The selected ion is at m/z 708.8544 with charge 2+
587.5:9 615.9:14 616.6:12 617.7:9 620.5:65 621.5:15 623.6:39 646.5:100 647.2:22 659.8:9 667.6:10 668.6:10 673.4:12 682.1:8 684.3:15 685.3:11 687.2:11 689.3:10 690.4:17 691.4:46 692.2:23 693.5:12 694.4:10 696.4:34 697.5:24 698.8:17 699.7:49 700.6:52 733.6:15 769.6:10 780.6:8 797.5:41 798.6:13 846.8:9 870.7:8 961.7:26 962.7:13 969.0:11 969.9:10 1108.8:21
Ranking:
#1 GNHFDLIPFGSGR, probability 99%
Molecular formula: C64H93N19O18; Theoretical neutral mass: 1415.6946 Da; Precursor error: -0.2 ppm; Backbone bonds with an ion: 6 of 12; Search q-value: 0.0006; Residues whose order the peaks leave open: G1-N2, P8-R13
Annotated peaks:
587.5 9 unknown
615.9 14 unknown
616.6 12 unknown
617.7 9 unknown
620.5 65 y6
621.5 15 y6 isotope
623.6 39 y11^2
646.5 100 unknown
647.2 22 unknown
659.8 9 unknown
667.6 10 unknown
668.6 10 unknown
673.4 12 unknown
682.1 8 unknown
684.3 15 b6
685.3 11 unknown
687.2 11 unknown
689.3 10 unknown
690.4 17 unknown
691.4 46 unknown
692.2 23 unknown
693.5 12 unknown
694.4 10 unknown
696.4 34 unknown
697.5 24 unknown
698.8 17 unknown
699.7 49 prec-H2O^2
700.6 52 unknown
733.6 15 y7
769.6 10 unknown
780.6 8 b7-NH3
797.5 41 b7
798.6 13 b7 isotope
846.8 9 y8
870.7 8 unknown
961.7 26 y9
962.7 13 y9 isotope
969.0 11 unknown
969.9 10 unknown
1108.8 21 y10

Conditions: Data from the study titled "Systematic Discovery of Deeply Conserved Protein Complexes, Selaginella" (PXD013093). Taxon: Selaginella moellendorffii. Protease for the digest: trypsin. The spectra were recorded on Orbitrap Fusion Lumos. Fragment masses are of low resolution, good to about 0.5 m/z.